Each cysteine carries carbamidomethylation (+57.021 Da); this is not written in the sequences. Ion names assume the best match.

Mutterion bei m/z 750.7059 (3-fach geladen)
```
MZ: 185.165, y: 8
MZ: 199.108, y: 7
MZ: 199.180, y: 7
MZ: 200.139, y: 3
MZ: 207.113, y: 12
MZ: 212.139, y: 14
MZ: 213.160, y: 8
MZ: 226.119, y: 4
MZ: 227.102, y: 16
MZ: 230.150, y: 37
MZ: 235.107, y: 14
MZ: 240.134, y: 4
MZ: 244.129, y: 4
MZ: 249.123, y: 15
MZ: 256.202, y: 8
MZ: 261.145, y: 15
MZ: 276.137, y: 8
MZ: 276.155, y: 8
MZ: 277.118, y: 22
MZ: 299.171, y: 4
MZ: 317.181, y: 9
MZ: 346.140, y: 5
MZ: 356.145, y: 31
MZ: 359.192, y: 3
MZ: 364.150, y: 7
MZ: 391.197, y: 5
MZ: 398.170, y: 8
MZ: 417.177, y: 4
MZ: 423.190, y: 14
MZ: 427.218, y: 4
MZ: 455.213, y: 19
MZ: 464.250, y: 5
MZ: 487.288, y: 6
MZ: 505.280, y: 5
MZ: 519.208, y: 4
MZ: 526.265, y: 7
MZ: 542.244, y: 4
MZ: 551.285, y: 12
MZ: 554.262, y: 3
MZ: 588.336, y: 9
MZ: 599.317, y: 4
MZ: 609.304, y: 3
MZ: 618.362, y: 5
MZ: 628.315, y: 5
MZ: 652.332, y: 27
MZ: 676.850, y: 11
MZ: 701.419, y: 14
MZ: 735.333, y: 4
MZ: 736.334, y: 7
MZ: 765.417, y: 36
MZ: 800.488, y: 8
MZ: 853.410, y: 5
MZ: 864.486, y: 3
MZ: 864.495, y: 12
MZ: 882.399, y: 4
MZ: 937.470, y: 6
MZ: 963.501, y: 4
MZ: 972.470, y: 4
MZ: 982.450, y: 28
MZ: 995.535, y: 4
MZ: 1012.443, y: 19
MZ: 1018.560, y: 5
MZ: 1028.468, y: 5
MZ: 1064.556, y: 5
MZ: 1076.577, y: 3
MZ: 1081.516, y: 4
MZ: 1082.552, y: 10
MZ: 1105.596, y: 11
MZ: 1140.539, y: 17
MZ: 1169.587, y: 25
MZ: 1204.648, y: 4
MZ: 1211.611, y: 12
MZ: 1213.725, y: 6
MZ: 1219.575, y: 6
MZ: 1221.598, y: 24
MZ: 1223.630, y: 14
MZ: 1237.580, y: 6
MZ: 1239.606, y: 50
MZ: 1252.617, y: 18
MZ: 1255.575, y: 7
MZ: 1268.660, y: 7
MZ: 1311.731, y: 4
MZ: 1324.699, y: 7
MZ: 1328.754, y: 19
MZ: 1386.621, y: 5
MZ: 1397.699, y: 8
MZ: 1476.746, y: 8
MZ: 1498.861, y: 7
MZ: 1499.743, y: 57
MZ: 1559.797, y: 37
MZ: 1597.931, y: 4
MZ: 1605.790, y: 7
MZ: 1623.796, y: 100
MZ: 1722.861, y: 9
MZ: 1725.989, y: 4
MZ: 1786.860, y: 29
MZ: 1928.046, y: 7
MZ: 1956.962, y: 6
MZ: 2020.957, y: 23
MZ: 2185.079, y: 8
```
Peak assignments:
  212.139 b2-H2O
  230.150 b2
  276.155 y2
  299.171 b3-H2O
  317.181 b3
  356.145 internal PEE
  359.192 y3-CH4SO
  398.170 internal SFY
  423.190 y3
  455.213 internal PEEV
  464.250 b4
  487.288 y4-CH4SO
  505.280 internal TKM[+15.9949]K
  519.208 internal YPEE
  526.265 internal KSFY
  542.244 internal PEEVS
  551.285 y4
  588.336 y5-CH4SO
  609.304 b5-H2O
  652.332 y5
  701.419 y6-CH4SO
  765.417 y6
  800.488 y7-CH4SO
  853.410 b7
  864.486 y7
  982.450 b8
  1018.560 y9-CH4SO
  1064.556 y9-H2O
  1081.516 b9
  1082.552 y9
  1105.596 y10-CH4SO
  1169.587 y10
  1237.580 b11-H2O
  1255.575 b11
  1268.660 y11
  1386.621 b12
  1397.699 y12
  1559.797 y14-CH4SO
  1605.790 y14-H2O
  1623.796 y14
  1722.861 y15-CH4SO
  1786.860 y15
  1956.962 y17-CH4SO
  2020.957 y17
Shortlist:
* TKSFYPEEVSSMVLTKM[+15.9949]KE (prob. 99%)
PTMs: oxidation on M17
Elemental formula: C99H160N22O33S2
Error: -0.0 ppm
Source protein: Heat shock cognate 71 kDa protein (HSPA8, P11142)
Position in protein: 111-129
Neutral mass: 2249.096 Da

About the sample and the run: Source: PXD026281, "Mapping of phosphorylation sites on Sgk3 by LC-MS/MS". Organism(s): Homo sapiens. Affinity- and ion-exchange-purified Sgk3 was reduced, alkylated with iodoacetamide, digested with GluC in urea/ammonium bicarbonate, and desalted on C18 stagetips. Nano-LC on a C18 column with a 60 min gradient, then data-dependent HCD on a Q Exactive HF or HF-X. Sample details: strain: HEK 293T cells (expression host); material: purified recombinant Sgk3 protein; extract: GluC digest. The proteins had been digested by Glu-C. Peaks come from MaxQuant's processed lists, in which most multiply charged fragments are given as 1+.